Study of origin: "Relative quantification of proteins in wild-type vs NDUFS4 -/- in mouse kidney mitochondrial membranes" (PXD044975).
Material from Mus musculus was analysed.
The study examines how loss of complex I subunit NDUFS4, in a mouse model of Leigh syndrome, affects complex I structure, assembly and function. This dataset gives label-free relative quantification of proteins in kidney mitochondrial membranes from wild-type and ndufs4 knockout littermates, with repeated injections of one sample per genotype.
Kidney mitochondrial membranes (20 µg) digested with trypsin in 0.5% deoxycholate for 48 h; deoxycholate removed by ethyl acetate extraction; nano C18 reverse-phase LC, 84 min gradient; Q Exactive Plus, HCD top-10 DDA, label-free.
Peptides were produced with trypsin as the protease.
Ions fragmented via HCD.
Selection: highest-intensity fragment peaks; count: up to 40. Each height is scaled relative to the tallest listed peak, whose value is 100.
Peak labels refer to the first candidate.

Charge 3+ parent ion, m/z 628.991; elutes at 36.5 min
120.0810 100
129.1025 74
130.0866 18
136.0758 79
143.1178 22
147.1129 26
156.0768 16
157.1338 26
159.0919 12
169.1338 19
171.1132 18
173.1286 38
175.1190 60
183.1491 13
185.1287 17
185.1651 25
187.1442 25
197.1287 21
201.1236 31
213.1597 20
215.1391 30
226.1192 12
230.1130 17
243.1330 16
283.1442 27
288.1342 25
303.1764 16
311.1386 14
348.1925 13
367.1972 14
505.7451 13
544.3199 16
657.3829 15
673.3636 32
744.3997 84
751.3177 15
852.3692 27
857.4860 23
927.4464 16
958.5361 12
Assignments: 175.12 (y1 +R); 303.18 (y2 +Q); 544.32 (y4 +QL); 673.36 (y5 +E); 744.40 (y6 +A); 857.49 (y7 +L); 958.54 (y8 +T); 243.13 (b2 +LE); 505.75 (b9-H2O 2+); 215.14 (a2); 120.08 (imm F)
Proposed peptide: LEFHGSQQTLAEQLQR (almost certain)
Formula: C81H129N25O27
Matched intensity: 37%
Cleavages seen: 8 of 15
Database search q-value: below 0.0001
Protein match: Probable D-lactate dehydrogenase, mitochondrial (Ldhd, Q7TNG8)
Location: 303-318
Organism: Mus musculus
Observed mass: 1883.951 Da